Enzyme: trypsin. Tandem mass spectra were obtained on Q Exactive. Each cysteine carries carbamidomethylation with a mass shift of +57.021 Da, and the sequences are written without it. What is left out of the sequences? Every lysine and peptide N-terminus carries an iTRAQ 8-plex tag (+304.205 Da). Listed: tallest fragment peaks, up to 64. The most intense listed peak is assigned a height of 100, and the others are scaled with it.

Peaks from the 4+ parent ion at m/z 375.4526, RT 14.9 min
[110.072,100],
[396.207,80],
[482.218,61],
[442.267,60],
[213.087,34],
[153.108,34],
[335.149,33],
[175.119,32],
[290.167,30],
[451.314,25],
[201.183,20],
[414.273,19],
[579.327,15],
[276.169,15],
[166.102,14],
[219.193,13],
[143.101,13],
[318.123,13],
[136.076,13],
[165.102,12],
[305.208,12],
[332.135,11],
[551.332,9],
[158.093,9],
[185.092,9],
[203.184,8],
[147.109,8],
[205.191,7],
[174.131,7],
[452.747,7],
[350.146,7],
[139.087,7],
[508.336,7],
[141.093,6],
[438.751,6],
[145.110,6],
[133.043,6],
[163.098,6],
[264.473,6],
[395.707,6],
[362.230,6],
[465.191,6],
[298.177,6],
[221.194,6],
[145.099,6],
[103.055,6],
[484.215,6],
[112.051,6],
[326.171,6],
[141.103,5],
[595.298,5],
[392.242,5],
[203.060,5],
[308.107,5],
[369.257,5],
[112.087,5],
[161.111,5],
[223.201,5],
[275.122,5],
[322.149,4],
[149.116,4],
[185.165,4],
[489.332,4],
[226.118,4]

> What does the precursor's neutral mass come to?
A neutral mass of 1497.781 Da follows from (m/z − 1.00728) × 4.

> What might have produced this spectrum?
HHPDLIFCR - secure

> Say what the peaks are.
imm H	110.07
imm R-NH3	112.09
imm C(cam)	133.04
y1-NH3	158.09
y1	175.12
int. PD-CO	185.09
int. PD	213.09
b4^3+	264.47
b2^2+	290.17
intact tag	305.21
int. FC	308.11
y2-NH3	318.12
int. PDL	326.17
y2	335.15
int. HPD	350.15
b4^2+	396.21
a1	414.27
b1	442.27
b5^2+	452.75
y3-NH3	465.19
y3	482.22
a2	551.33
b2	579.33
y4	595.30